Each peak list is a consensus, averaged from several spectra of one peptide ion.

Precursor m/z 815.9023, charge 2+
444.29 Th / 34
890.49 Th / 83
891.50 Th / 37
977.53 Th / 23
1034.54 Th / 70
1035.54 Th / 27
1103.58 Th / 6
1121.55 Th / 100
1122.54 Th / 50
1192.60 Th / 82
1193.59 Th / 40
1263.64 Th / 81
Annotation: y4 at 444.29 | y7 +PWY at 890.49 | y8 +S at 977.53 | y9 +G at 1034.54 | y10 +S at 1121.55 | y11 +A at 1192.60 | y12 +A at 1263.64 | y10-H2O at 1103.58 | y7 isotope at 891.50 | y9 isotope at 1035.54 | y10 isotope at 1122.54 | y11 isotope at 1193.59
Call: AKPAAASGSPWYGPDR
Estimated confidence: 90%
Could also be: none close
Explained intensity: 100%
Order taken from the database: A1-A4, P10-Y12, G13-R16

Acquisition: Source organism: Zea mays. Tandem mass spectra were obtained by HCD. Low-resolution MS/MS; allow 0.5 m/z on fragment masses.